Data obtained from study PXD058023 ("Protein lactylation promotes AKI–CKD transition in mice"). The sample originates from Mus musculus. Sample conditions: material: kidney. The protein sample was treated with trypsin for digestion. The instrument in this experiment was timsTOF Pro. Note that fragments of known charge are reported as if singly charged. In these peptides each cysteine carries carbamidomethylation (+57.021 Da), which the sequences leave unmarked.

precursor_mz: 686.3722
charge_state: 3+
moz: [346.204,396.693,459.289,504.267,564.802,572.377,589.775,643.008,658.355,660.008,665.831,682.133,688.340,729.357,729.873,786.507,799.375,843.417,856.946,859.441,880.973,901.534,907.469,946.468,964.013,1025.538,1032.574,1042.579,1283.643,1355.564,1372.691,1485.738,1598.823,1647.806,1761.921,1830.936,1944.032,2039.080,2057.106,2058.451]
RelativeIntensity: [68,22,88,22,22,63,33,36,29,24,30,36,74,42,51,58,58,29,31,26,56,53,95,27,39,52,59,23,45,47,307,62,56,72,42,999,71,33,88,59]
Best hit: IIALGHSGFEMDK[+86.0368]LIAQK (confidence 40%); else something else (confidence 60%)
Measured neutral mass: 2056.095 Da
Ions assigned: {"346.204": "y3", "459.289": "y4", "504.267": "b10-H2O^2", "572.377": "y5", "786.507": "y6", "901.534": "y7", "1025.538": "b10", "1032.574": "y8", "1485.738": "b13", "1598.823": "b14", "1830.936": "y16", "1944.032": "y17", "2057.106": "precursor"}